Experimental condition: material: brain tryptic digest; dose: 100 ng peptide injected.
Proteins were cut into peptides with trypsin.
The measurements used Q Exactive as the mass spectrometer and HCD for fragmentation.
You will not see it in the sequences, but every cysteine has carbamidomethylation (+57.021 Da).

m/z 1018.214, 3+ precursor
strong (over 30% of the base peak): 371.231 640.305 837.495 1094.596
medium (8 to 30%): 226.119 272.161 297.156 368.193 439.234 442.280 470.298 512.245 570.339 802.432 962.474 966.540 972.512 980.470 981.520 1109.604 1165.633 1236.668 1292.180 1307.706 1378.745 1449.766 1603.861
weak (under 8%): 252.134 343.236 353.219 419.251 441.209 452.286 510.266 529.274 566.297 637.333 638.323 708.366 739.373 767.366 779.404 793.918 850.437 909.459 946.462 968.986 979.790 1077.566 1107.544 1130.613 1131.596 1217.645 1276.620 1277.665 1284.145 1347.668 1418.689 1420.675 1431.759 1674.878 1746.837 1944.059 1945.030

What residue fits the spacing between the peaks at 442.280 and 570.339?
Observed difference: 128.059. Matching residue: glutamine (Q). Residue mass: 128.059.

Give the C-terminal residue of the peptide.
Arginine (R).

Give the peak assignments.
y(4) = 442.280 | y(5) +Q = 570.339 | y(8) +PGI = 837.495 | y(8)^2 = 419.251 | y(9) +E = 966.540 | y(10) +Q = 1094.596 | y(11) +A = 1165.633 | y(12) +A = 1236.668 | y(13) +A = 1307.706 | y(16) +PQA = 1603.861 | y(16)^2 = 802.432 | y(20) = 1944.059 | y(20)^2 = 972.512 | y(26)^2 = 1292.180 | b(3) +TAV = 272.161 | b(4) +V = 371.231 | b(5) +V = 470.298 | b(10) = 981.520 | b(11) +Q = 1109.604 | b(13) +PA = 1277.665 | b(14) +T = 1378.745 | b(15) +A = 1449.766 | b(17) +PQ = 1674.878 | y(10)-17 = 1077.566 | y(16)-17^2 = 793.918 | b(4)-18 = 353.219 | b(5)-18 = 452.286 | b(15)-18 = 1431.759 | a(4) = 343.236 | int PQ = 226.119 | int AQP = 297.156 | int AQPA = 368.193 | int PQAAA = 439.234 | int PQSQ = 441.209 | int PQAAAA = 510.266 | int PQSQA = 512.245 | int PATAPQ = 566.297 | int PQSQAQ = 640.305

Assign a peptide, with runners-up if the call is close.
TAVVVPQSQAQPATAPQAAAAQEPGIQAPVR, probability 0.99

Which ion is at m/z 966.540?
m/z 966.540 = y(9); the last 9 residues (EPGIQAPVR), charge 1+.